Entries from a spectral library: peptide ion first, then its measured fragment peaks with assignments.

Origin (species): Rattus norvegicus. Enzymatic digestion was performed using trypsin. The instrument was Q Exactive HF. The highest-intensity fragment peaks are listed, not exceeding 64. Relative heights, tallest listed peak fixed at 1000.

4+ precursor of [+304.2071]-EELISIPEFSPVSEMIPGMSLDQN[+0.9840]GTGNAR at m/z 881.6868
120.081 ... 51 = imm F
155.081 ... 75 = PG internal
169.133 ... 42 = PV-CO internal
173.128 ... 25
175.119 ... 30 = y1
183.113 ... 39
197.128 ... 30 = PV internal
199.108 ... 31 = PE-CO internal
217.082 ... 24 = SE internal
227.103 ... 90 = PE internal
266.151 ... 30 = SPV-H2O internal
284.160 ... 38 = SPV internal
286.122 ... 25 = PGM internal
348.122 ... 27 = SEM internal
355.143 ... 32
374.171 ... 59 = PEF internal
395.192 ... 31
413.202 ... 59 = PVSE internal
417.220 ... 35 = y4
434.257 ... 41 = b1
443.193 ... 52
451.320 ... 32
461.203 ... 99 = PEFS internal
544.244 ... 70 = PVSEM internal
558.258 ... 39 = y6-NH3
563.300 ... 206 = b2
575.290 ... 217 = y6
601.265 ... 39 = PGMSLD internal
629.331 ... 30
631.276 ... 34
648.389 ... 33 = a3
657.326 ... 112 = PEFSPV internal
658.374 ... 29 = b3-H2O
676.384 ... 440 = b3
690.317 ... 83 = y7
726.347 ... 43
744.358 ... 49
789.468 ... 246 = b4
801.349 ... 40 = y8-NH3
818.375 ... 186 = y8
844.348 ... 34
855.388 ... 70
858.489 ... 635 = b5-H2O
873.399 ... 112
876.500 ... 402 = b5
928.441 ... 25
933.402 ... 183 = y9
961.589 ... 35 = a6
971.574 ... 344 = b6-H2O
986.424 ... 35
989.584 ... 232 = b6
1004.439 ... 122
1046.486 ... 78 = y10
1117.522 ... 64
1133.518 ... 150 = y11
1215.680 ... 27 = b8
1264.559 ... 35 = y12
1321.580 ... 86 = y13
1400.616 ... 105 = y14-H2O
1418.633 ... 1000 = y14
1449.780 ... 42 = b10
1531.717 ... 46 = y15
1662.760 ... 25 = y16
1762.909 ... 53
Assignment confidence: very high, 99%

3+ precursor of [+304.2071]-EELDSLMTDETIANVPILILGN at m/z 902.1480
120.081 ... 130
136.076 ... 74
138.055 ... 50
171.113 ... 44 = LG internal
173.056 ... 146 = y2-NH3
183.149 ... 175 = PI-CO internal
186.087 ... 45 = AN internal
190.082 ... 208 = y2
197.128 ... 43 = VP internal
199.180 ... 86 = IL-CO internal
211.144 ... 231 = PI internal
213.087 ... 46
214.118 ... 65 = NV internal
217.082 ... 91 = TD internal
227.175 ... 78 = IL internal
245.077 ... 50 = DE internal
272.172 ... 49
285.156 ... 47 = y3-H2O
303.166 ... 155 = y3
324.228 ... 354 = PIL internal
328.114 ... 79 = TDE-H2O internal
346.124 ... 101 = TDE internal
348.122 ... 48 = MTD internal
348.257 ... 562
366.267 ... 75
409.317 ... 67
429.161 ... 110
434.257 ... 56 = b1
437.312 ... 163 = PILI internal
446.234 ... 73
451.320 ... 158
550.394 ... 81 = PILIL internal
560.203 ... 51
563.300 ... 116 = b2
676.384 ... 158 = b3
721.462 ... 69
739.471 ... 58 = y7
776.447 ... 62
791.410 ... 391 = b4
860.431 ... 494 = b5-H2O
878.442 ... 707 = b5
884.456 ... 52
889.531 ... 59
963.531 ... 86 = a6
973.515 ... 374 = b6-H2O
974.980 ... 58
991.527 ... 1000 = b6
1122.567 ... 628 = b7
1205.603 ... 119 = b8-H2O
1223.615 ... 333 = b8
1320.630 ... 64 = b9-H2O
1338.642 ... 150 = b9
1449.674 ... 59 = b10-H2O
1467.684 ... 141 = b10
1532.712 ... 148
1550.721 ... 336 = b11-H2O
1568.732 ... 211 = b11
1635.808 ... 70
1663.804 ... 167 = b12-H2O
1688.886 ... 122
1734.840 ... 57 = b13-H2O
1752.860 ... 74 = b13
1848.882 ... 61 = b14-H2O
1965.963 ... 213 = b15
Assignment confidence: very high, 99%